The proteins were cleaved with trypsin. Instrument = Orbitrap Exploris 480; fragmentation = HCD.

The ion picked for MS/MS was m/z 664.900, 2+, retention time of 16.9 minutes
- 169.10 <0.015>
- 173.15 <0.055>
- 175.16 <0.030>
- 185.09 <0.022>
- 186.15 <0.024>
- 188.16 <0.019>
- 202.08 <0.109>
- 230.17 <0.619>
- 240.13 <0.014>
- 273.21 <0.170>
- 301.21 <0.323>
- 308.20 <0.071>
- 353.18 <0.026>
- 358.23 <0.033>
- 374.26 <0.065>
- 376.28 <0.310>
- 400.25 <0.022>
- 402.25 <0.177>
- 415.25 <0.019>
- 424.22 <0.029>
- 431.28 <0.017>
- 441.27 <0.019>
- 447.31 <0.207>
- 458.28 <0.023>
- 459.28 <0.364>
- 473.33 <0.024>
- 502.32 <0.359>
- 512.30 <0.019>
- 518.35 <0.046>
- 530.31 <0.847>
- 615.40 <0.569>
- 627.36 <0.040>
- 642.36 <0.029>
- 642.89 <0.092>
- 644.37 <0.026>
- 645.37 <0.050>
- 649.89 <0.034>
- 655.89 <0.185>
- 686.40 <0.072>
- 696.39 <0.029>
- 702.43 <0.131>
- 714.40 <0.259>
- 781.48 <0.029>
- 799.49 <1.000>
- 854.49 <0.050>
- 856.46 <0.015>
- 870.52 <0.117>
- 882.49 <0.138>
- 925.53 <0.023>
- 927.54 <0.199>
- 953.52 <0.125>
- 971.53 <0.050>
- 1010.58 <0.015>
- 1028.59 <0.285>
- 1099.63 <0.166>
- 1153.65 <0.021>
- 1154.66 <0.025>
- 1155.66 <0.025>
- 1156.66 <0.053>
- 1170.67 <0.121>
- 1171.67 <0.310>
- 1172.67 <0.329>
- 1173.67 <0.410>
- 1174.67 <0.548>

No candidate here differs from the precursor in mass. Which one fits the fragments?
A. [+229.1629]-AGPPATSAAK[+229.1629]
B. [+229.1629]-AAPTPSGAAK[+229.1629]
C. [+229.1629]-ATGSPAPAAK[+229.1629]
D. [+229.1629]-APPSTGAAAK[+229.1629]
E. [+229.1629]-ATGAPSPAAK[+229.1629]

[+229.1629]-ATGAPSPAAK[+229.1629] (E).

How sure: firm, 99%
Explained peaks:
376.28,y1
447.31,y2
518.35,y3
615.40,y4
702.43,y5
799.49,y6
400.25,y6++
870.52,y7
927.54,y8
1028.59,y9
301.21,b1
402.25,b2
459.28,b3
530.31,b4
627.36,b5
714.40,b6
882.49,b8
953.52,b9
781.48,y6-H2O
1010.58,y9-H2O
441.27,b3-H2O
512.30,b4-H2O
696.39,b6-H2O
273.21,a1
374.26,a2
431.28,a3
502.32,a4
686.40,a6
854.49,a8
925.53,a9
655.89,precursor-H2O++
169.10,int AP
185.09,int PS
240.13,int PAA
353.18,int APSP
424.22,int PSPAA
230.17,cleaved tag